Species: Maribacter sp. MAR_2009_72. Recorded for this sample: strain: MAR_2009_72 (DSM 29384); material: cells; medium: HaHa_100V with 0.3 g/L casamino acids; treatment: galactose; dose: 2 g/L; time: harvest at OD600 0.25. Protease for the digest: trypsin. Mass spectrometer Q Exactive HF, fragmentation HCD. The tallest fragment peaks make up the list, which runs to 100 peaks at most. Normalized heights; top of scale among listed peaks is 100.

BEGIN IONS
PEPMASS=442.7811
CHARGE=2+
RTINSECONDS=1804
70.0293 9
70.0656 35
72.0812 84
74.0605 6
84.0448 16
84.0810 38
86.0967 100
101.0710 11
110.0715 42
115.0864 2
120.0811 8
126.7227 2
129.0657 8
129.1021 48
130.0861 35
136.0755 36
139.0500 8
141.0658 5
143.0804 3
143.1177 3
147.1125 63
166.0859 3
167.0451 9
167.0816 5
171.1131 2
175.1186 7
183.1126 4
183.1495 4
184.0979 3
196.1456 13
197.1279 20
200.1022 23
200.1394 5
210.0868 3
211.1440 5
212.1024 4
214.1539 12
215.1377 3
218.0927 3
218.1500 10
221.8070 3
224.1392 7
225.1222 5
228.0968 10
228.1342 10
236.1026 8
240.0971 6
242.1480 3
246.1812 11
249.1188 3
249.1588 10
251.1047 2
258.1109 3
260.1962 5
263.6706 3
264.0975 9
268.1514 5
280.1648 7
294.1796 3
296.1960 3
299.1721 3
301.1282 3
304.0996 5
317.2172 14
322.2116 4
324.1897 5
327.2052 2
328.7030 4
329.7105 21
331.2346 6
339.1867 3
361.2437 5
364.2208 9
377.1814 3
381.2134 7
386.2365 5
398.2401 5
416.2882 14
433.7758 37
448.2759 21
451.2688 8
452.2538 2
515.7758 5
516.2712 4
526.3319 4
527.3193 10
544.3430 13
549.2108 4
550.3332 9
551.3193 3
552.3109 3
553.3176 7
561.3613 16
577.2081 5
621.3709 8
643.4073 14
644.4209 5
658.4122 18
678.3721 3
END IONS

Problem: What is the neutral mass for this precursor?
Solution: That works out to 883.548 Da: (m/z − 1.00728) × 2.

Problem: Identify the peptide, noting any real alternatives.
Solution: QLVQVAVK (very high, 99%)

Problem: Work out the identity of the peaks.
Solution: 147.11 y1, 246.18 y2, 317.22 y3, 416.29 y4, 544.34 y5, 643.41 y6, 322.21 y6(2+), 242.15 b2, 129.10 y1-H2O, 130.09 y1-NH3, 527.32 y5-NH3, 224.14 b2-H2O, 225.12 b2-NH3, 324.19 b3-NH3, 451.27 b4-H2O, 452.25 b4-NH3, 550.33 b5-H2O, 551.32 b5-NH3, 621.37 b6-H2O, 101.07 a1, 214.15 a2, 433.78 precursor-H2O(2+), 143.12 int. VA-CO, 171.11 int. VA, 200.14 int. VQ-CO, 228.13 int. VQ, 299.17 int. QVA, 398.24 int. VQVA, 72.08 immonium V, 84.04 immonium Q-NH3, 84.08 immonium K-NH3, 86.10 immonium L/I

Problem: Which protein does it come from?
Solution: Uncharacterized protein (V1I91_19560, A0ABU7IZL9, Maribacter cobaltidurans), residues 509 to 516 (other genes whose proteins hold it: 1).